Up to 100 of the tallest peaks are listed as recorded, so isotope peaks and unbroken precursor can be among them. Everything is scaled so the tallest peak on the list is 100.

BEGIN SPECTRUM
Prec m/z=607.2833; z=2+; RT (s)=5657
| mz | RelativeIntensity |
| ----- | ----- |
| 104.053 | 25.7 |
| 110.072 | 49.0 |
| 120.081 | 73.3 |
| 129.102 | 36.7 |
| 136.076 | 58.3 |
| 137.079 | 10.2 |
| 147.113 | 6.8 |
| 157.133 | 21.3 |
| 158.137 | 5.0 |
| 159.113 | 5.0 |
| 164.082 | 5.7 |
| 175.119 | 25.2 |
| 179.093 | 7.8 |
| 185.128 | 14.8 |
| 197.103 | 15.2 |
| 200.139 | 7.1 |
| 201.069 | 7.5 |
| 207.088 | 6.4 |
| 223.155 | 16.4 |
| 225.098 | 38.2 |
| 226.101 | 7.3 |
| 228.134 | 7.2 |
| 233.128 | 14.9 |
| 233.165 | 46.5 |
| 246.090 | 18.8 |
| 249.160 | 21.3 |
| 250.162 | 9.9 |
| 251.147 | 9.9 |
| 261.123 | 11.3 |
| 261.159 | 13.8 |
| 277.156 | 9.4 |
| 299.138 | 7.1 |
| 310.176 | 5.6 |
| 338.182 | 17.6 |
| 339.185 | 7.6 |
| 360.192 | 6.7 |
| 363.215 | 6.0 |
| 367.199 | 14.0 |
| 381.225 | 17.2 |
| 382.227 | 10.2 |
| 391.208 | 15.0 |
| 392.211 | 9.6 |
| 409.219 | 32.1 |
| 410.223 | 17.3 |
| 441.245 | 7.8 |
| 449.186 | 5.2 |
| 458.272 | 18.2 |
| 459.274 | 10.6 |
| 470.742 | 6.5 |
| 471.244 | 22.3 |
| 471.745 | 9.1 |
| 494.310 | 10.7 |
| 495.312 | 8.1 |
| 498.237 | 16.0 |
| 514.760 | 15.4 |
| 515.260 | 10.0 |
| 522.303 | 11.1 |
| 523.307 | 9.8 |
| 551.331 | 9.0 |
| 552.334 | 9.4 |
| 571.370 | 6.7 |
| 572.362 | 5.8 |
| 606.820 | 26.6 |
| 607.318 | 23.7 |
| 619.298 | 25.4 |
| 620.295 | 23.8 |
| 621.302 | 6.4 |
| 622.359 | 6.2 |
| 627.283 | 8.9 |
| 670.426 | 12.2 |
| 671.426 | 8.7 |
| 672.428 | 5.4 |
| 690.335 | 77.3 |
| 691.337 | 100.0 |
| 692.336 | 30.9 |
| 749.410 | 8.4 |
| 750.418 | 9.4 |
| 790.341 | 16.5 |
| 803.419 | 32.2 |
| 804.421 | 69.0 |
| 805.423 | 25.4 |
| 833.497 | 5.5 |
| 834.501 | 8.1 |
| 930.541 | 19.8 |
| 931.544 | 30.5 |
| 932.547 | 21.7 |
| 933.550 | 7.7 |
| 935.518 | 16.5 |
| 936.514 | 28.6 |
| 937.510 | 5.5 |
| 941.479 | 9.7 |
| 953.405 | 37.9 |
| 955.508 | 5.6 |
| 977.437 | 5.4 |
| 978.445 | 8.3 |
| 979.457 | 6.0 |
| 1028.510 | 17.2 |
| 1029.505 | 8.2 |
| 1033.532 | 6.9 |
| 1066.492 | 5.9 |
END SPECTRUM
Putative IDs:
1. FLYYEMGYK [confident]
Bond coverage: 8 of 8
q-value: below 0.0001
Taxon: Mus musculus
Observed mass: 1212.552 Da
Order not fixed by the main ion series: none
Assigned peaks: 104.053 [imm M], 120.081 [imm F], 129.102 [y(1)-H2O], 136.076 [imm Y], 137.079 [imm Y iso1], 147.113 [y(1)], 233.165 [a(2)], 261.159 [b(2)], 310.176 [y(2)], 367.199 [y(3)], 498.237 [y(4)], 627.283 [y(5)], 790.341 [y(6)], 953.405 [y(7)], 1066.492 [y(8)]

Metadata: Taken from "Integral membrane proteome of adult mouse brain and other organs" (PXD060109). The sample material stems from Mus musculus. The proteins underwent trypsin digestion.